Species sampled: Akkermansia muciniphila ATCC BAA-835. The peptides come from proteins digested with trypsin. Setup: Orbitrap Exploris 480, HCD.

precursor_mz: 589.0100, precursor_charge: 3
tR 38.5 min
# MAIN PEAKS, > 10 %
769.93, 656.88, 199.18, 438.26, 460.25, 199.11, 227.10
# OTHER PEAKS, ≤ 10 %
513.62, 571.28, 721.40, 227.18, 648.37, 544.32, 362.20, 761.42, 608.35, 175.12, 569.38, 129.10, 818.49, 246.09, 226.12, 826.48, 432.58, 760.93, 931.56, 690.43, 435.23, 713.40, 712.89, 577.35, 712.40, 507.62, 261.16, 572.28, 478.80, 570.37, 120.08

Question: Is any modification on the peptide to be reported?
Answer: No modifications to list.

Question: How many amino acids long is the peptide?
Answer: 15 residues in total.

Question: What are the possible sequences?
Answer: IIPEPQMLINVVSRR
Conf.: high, 99%
Not ruled out: -

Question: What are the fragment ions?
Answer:
mz,ion
175.12,y1
478.80,y8(2+)
544.32,y9(2+)
608.35,y10(2+)
656.88,y11(2+)
721.40,y12(2+)
769.93,y13(2+)
513.62,y13(3+)
826.48,y14(2+)
227.18,b2
713.40,y6-NH3
648.37,y11-NH3(2+)
712.40,y12-H2O(2+)
712.89,y12-NH3(2+)
760.93,y13-H2O(2+)
761.42,y13-NH3(2+)
199.18,a2
199.11,PE-CO internal
226.12,PQ internal
227.10,PE internal